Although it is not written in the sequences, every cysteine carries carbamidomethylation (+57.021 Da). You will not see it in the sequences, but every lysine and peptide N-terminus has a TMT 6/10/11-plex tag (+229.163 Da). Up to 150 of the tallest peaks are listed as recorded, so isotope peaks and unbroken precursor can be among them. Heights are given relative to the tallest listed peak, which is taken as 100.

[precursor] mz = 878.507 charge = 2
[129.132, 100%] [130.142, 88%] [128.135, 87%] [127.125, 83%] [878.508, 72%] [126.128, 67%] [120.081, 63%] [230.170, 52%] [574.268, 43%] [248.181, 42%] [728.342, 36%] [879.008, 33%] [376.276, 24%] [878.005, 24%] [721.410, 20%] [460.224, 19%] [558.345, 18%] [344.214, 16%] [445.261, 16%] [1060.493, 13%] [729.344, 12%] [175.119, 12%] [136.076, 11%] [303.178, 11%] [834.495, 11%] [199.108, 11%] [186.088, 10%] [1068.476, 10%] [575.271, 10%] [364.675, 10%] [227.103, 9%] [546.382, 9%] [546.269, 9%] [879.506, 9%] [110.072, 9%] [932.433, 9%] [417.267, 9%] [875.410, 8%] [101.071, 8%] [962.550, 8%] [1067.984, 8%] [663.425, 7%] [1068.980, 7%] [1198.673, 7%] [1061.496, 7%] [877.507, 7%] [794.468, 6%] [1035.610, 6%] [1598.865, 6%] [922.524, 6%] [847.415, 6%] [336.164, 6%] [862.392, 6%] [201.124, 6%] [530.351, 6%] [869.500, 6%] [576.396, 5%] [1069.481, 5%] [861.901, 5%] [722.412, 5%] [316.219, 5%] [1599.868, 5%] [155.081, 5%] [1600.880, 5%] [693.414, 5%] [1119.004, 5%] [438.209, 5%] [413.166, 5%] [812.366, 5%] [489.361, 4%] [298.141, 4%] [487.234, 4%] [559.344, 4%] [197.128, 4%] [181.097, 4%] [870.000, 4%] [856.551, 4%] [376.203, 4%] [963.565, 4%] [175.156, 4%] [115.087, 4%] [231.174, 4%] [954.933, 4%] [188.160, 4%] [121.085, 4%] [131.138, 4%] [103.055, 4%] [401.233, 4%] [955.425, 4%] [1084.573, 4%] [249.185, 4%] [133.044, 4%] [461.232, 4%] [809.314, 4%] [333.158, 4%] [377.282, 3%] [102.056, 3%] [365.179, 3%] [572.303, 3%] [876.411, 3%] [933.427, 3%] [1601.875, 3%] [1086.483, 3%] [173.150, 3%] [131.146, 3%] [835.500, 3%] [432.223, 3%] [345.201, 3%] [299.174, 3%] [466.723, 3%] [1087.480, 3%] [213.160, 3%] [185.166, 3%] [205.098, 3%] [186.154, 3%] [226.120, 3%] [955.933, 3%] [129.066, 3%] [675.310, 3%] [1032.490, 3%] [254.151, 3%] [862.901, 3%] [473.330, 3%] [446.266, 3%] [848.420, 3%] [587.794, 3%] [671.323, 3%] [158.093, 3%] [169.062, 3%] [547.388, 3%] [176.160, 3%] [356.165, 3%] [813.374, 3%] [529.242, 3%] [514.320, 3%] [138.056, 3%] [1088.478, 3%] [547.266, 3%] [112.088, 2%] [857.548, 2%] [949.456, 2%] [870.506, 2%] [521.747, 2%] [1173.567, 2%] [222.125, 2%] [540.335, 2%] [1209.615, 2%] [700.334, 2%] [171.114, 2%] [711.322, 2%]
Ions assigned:
- 376.276: y1
- 489.361: y2
- 576.396: y3
- 663.425: y4
- 794.468: y5
- 922.524: y6
- 1035.610: y7
- 1198.673: y8
- 344.214: b1
- 445.261: b2
- 558.345: b3
- 721.410: b4
- 834.495: b5
- 962.550: b6
- 540.335: b3-H2O
- 316.219: a1
- 417.267: a2
- 530.351: a3
- 693.414: a4
- 869.500: prec-H2O++
- 878.508: prec++
- 460.224: int LQMS
- 101.071: Q immonium
- 136.076: Y immonium
- 230.170: cleaved tag
- 126.128: reporter ion
- 127.125: reporter ion
- 128.135: reporter ion
- 129.132: reporter ion
- 130.142: reporter ion
- 131.138: reporter ion
- 131.146: reporter ion
- 231.174: cleaved tag iso1
- 377.282: y1 iso1
- 446.266: b2 iso1
- 461.232: int LQMS iso1
- 559.344: b3 iso1
- 722.412: b4 iso1
- 835.500: b5 iso1
- 870.000: prec-H2O++ iso1
- 870.506: prec-H2O++ iso2
- 879.008: prec++ iso1
- 879.506: prec++ iso2
Rank 1: NTLYLQMSSLK
Conf.: 99%
Could also be: none found
PTMs: only the fixed ones
Theoretical neutral mass: 1755.0006 Da
Cleavages seen: 10 of 10
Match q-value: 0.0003
Neutral mass: 1754.999 Da

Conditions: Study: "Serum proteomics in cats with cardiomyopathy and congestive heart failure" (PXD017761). The sample is from Felis catus. Experimental condition: material: serum. Digestion protease: trypsin. Recorded on Q Exactive.